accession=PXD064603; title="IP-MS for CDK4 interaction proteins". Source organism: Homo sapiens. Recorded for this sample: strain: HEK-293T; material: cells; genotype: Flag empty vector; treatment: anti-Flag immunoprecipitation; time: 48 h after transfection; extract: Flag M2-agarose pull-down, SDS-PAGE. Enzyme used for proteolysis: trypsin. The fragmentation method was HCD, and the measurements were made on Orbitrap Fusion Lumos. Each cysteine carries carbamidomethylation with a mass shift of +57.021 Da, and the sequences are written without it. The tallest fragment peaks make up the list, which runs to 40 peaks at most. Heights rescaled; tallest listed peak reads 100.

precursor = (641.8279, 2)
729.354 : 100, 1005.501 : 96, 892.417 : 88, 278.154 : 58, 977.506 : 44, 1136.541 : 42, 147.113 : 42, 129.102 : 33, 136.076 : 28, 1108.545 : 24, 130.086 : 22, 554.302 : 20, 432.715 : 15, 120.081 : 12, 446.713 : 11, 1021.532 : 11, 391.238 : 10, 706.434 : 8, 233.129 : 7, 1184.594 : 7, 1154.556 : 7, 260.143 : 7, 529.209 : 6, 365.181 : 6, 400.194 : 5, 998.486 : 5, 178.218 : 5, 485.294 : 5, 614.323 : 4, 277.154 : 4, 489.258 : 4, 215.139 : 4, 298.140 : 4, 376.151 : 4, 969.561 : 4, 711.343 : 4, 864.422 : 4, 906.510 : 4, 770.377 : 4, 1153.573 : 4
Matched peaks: 147.113 y1 +K | 278.154 y2 +M | 391.238 y3 +L | 554.302 y4 +Y | 770.377 y6 +TD | 998.486 y8 +DL | 400.194 b4 | 614.323 b6 +LT | 729.354 b7 +D | 365.181 b7^2 | 892.417 b8 +Y | 446.713 b8^2 | 1005.501 b9 +L | 1136.541 b10 +M | 129.102 y1-H2O | 130.086 y1-NH3 | 260.143 y2-H2O | 711.343 b7-H2O | 864.422 a8 | 977.506 a9 | 1108.545 a10 | 215.139 int(LT) | 277.154 int(YL) | 136.076 Y immonium
Sequences that fit: {"AGRDLTDYLMK": "99%"}
Mods: none | Chemical formula: C55H91N15O18S | Calculated monoisotopic mass: 1281.6387 Da | Precursor mass error: +2.0 ppm | Share of listed intensity explained: 86% | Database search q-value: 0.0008 | Residues the ladder does not order: A1-R3